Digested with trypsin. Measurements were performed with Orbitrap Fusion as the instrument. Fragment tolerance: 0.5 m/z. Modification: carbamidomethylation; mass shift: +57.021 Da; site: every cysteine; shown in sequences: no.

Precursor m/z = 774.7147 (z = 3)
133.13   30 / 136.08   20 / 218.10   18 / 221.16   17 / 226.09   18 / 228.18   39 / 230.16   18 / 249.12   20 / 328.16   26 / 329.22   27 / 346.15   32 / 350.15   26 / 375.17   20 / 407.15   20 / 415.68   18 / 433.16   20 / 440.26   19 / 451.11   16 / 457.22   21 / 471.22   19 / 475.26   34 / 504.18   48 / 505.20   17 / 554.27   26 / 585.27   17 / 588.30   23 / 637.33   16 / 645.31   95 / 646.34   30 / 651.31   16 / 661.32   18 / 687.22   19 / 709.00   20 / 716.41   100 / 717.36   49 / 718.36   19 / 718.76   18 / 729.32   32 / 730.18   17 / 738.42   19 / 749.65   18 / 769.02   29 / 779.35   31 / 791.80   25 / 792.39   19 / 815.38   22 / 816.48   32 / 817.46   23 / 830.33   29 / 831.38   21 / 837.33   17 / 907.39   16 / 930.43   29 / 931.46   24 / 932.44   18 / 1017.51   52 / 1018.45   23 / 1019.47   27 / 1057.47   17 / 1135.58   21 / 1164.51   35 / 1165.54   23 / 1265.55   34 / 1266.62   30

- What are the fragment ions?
  y7 = 716.41, y6 = 645.31, y10 = 1017.51, y7 iso1 = 717.36, b4 = 504.18, b2 = 228.18, y11 = 1164.51, y4 = 475.26, y12 = 1265.55, y3 = 346.15, b6 = 729.32, y12 iso1 = 1266.62, y6 iso1 = 646.34, y9 = 930.43, precursor-H2O+++ = 769.02, b7 = 830.33, y3-H2O = 328.16, y5 = 588.30, y11 iso1 = 1165.54, y10 iso1 = 1018.45, y8 = 815.38, y4-H2O = 457.22, b3 = 375.17, y2 = 218.10, b9 = 1057.47, b4 iso1 = 505.20, b6 iso1 = 730.18

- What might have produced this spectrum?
  VQM(ox)EPQTQVTFSDVAGIEQAK
Match probability: 0.99

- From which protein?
  ATP-dependent zinc metalloprotease FtsH (ftsH, Q10Y67), residues 147 to 167.

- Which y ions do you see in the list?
  y2, y3, y4, y5, y6, y7, y8, y9, y10, y11 and y12.

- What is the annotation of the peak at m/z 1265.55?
  The ion y12 gives the peak at m/z 1265.55; it corresponds to the last 12 residues (TFSDVAGIEQAK), charge 1+.